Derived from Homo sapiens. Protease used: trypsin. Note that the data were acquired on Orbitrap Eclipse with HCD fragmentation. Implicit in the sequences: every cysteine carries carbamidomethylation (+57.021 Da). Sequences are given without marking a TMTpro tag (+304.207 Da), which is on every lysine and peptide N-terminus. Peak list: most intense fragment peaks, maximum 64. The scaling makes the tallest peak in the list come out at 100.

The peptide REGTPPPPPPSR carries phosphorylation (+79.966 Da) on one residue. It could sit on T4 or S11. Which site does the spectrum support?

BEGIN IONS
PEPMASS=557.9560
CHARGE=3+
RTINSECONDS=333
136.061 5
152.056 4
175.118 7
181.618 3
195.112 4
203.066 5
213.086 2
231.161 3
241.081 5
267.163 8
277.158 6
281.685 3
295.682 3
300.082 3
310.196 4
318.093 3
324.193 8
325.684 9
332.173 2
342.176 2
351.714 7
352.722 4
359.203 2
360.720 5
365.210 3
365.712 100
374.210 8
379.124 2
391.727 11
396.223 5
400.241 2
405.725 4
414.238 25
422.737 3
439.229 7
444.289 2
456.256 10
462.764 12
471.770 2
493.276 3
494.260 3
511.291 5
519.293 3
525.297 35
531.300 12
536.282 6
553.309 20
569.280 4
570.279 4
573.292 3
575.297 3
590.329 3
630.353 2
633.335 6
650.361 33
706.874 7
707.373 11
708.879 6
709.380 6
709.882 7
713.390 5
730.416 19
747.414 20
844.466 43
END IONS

The ions y6 at 650.361, y7 at 747.414 and y8 at 844.466 fit T4 and not S11. The modification sits at T4, so the peptide is REGT[Phospho]PPPPPPSR.

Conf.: very strong, 99%
Labelled peaks: 175.12 y1; 195.11 internal PP; 231.16 b1 2+; 277.16 y5 2+; 295.68 b2 2+; 324.19 b3 2+; 325.68 y6 2+; 342.18 y3-NH3; 359.20 y3; 365.71 b4-H3PO4 2+; 374.21 y7 2+; 414.24 b5-H3PO4 2+; 422.74 y8 2+; 439.23 y4-NH3; 456.26 y4; 462.76 b6-H3PO4 2+; 511.29 b7-H3PO4 2+; 525.30 precursor-H3PO4 3+; 536.28 y5-NH3; 553.31 y5; 630.35 b3-NH3; 633.34 y6-NH3; 650.36 y6; 730.42 b4-H3PO4; 747.41 y7; 844.47 y8